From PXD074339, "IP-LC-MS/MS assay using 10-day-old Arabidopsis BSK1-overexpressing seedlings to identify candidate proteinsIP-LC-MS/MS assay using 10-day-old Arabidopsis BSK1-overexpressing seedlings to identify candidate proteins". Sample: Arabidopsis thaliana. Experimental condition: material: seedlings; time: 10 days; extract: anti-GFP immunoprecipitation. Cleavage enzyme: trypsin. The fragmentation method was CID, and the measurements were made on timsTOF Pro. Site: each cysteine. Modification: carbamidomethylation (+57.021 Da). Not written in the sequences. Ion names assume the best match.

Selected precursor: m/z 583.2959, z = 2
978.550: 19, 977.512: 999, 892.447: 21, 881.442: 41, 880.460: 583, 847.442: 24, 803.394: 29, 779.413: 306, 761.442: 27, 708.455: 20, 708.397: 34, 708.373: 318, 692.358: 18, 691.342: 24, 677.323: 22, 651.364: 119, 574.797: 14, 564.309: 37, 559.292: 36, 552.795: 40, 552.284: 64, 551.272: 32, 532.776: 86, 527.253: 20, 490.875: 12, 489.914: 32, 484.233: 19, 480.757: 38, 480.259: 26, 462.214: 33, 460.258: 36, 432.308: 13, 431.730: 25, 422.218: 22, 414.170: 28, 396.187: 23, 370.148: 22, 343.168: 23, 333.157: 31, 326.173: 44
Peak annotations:
| m/z | ion |
|---|---|
| 977.512 | y10 |
| 880.460 | y9 |
| 708.373 | y7 |
| 779.413 | y8 |
| 532.776 | y11 2+ |
| 326.173 | y6 2+ |
| 564.309 | y5 |
| 460.258 | y4-NH3 |
| 480.259 | y10-H2O 2+ |
| 431.730 | y9-H2O 2+ |
| 691.342 | y7-NH3 |
| 574.797 | precursor-NH3 2+ |
Ranked matches:
1) TSPTAGSSSSKR | near certain
Precursor mass error: +3.2 ppm; Matched intensity: 74%; Cleavages seen: 7 of 11; Observed mass: 1164.577 Da